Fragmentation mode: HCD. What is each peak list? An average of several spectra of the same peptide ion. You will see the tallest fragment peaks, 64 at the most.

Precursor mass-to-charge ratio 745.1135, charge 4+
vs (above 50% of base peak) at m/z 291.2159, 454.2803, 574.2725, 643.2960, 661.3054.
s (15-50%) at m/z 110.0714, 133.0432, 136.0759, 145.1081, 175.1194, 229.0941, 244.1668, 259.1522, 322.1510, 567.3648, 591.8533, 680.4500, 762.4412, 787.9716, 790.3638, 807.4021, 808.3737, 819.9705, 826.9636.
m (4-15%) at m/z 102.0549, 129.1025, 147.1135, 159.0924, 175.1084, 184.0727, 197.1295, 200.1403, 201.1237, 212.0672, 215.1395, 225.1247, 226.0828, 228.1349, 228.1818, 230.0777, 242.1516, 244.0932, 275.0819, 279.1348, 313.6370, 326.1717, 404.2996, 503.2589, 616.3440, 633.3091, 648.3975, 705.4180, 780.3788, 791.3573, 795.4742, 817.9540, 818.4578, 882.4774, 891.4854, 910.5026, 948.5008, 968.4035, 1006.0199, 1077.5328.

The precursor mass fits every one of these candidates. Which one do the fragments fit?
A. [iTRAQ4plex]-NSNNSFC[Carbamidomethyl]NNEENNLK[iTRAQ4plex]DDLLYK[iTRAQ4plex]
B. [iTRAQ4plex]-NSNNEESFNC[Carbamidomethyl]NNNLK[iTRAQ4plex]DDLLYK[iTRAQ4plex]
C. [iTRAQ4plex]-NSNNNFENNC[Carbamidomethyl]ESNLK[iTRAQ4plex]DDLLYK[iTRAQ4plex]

[iTRAQ4plex]-NSNNSFC[Carbamidomethyl]NNEENNLK[iTRAQ4plex]DDLLYK[iTRAQ4plex], candidate A. Looking at matched b and y ions, we get 18 for A, 12 for B and 11 for C.

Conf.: 99%
Matched peaks:
- immonium E, 102.0549
- immonium C(cam), 133.0432
- immonium Y, 136.0759
- cleaved tag, 145.1081
- internal NL-CO, 200.1403
- internal NE-H2O, 226.0828
- internal NL, 228.1349
- internal NN, 229.0941
- internal NE, 244.0932
- b1, 259.1522
- internal C[Carbamidomethyl]N, 275.0819
- y1, 291.2159
- y2, 454.2803
- internal K[iTRAQ4plex]DD, 503.2589
- y3, 567.3648
- b4, 574.2725
- y7++, 591.8533
- internal LK[iTRAQ4plex]DD, 616.3440
- a5, 633.3091
- b5-H2O, 643.2960
- y8++, 648.3975
- b5, 661.3054
- y4, 680.4500
- y9++, 705.4180
- y10++, 762.4412
- a6, 780.3788
- b6-H2O, 790.3638
- b6-H2O isotope, 791.3573
- y5, 795.4742
- b6, 808.3737
- y11-H2O++, 817.9540
- y11-H2O++ isotope, 818.4578
- y11++, 826.9636
- y12-H2O++, 882.4774
- y12++, 891.4854
- y6, 910.5026
- y13++, 948.5008
- b7, 968.4035